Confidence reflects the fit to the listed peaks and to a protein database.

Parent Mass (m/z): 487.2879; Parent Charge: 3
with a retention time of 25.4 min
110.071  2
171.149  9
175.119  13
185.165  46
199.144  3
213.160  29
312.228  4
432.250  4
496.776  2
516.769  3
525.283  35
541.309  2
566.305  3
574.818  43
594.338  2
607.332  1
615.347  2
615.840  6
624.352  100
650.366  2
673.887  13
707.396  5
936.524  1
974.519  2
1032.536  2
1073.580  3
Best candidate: LVVVGERGPGALHR (confidence 0.99)
Mods: none
Chemical formula: C64H110N22O17
Calculated mass: 1458.8419 Da
Precursor mass error: -0.0 ppm
Bonds covered: 8 of 13
Protein: Stress-inducible protein putative adenine nucleotide-binding domain (FRAAL4243, Q0RHY8)
Protein's organism: Frankia alni
Measured neutral mass: 1458.842 Da
Order not shown by the fragments: G8-H13
Peak annotations: 110.071 Imm-H; 171.149 VV-CO internal; 175.119 y1; 185.165 a2; 199.144 VV internal; 213.160 b2; 312.228 b3; 432.250 y8 2+; 496.776 y9 2+; 516.769 y10-NH3 2+; 525.283 y10 2+; 566.305 y11-NH3 2+; 574.818 y11 2+; 615.347 y12-H2O 2+; 615.840 y12-NH3 2+; 624.352 y12 2+; 673.887 y13 2+; 707.396 y7; 974.519 y9-H2O; 1032.536 y10-NH3

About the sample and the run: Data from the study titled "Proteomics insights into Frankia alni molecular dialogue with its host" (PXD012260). The sample comes from Frankia alni ACN14a. Sample details: strain: ACN14a. Peptides were produced with trypsin as the protease. The instrument used was Q Exactive.